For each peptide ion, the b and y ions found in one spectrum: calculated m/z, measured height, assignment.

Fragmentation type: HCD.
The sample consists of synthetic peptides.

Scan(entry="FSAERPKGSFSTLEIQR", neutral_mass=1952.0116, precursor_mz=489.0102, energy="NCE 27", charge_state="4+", mz_values=[152.092,175.119,208.634,235.108,273.156,303.178,306.145,329.698,380.222,398.868,416.262,432.551,435.187,437.233,480.749,497.272,513.260,540.788,545.304,549.965,554.283,573.644,591.289,597.799,602.655,648.323,658.388,681.872,688.341,704.865,759.436,769.386,816.436,825.928,873.458,960.490,1107.558], intensity_values=[1,11,5,13,1,20,1,7,1,1,57,1,2,1,3,1,3,1,100,1,6,2,7,8,2,38,18,1,1,8,2,6,1,1,2,3,1], label=["y2++","y1","y3++","b2","y4++","y2","b3","y5++","y6++","b11+++","y3","b12+++","b4","b8++","b9++","y8++","b14+++","y9++","y4","y14+++","b10++","y15+++","b5","b11++","y16+++","b12++","y5","y12++","b6","b13++","y6","b14++","b7","b15++","b8","b9","b10"])

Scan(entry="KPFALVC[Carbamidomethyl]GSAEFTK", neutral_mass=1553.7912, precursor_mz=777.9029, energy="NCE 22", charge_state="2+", mz_values=[147.113,226.155,248.160,373.223,395.229,444.261,557.345,656.413,704.850,713.855,739.362,816.444,899.393,960.497,998.461,1031.534,1111.545,1160.577,1182.582,1307.645,1329.651,1408.693,1426.703], intensity_values=[21,40,28,11,20,16,33,41,7,100,23,16,54,8,33,9,34,28,20,19,52,19,41], label=["y1","b2","y2","b3","y3","b4","b5","b6","b13++","y13++","y7","b7","y8","b9","y9","b10","y10","b11","y11","b12","y12","b13","y13"])

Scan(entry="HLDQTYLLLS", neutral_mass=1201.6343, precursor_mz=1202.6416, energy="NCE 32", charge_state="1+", mz_values=[251.150,366.177,494.236,595.283,758.347,871.431,984.515,1097.599], intensity_values=[83,35,40,29,79,100,88,30], label=["b2","b3","b4","b5","b6","b7","b8","b9"])

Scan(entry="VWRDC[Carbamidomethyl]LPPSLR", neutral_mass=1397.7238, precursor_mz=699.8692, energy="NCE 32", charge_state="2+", mz_values=[175.119,286.155,288.203,442.256,557.283,557.295,569.341,830.398,842.455,957.482,1111.535,1224.619], intensity_values=[100,20,9,23,27,27,38,24,16,24,11,18], label=["y1","b2","y2","b3","b4","y9++","y5","b6","y7","y8","b9","b10"])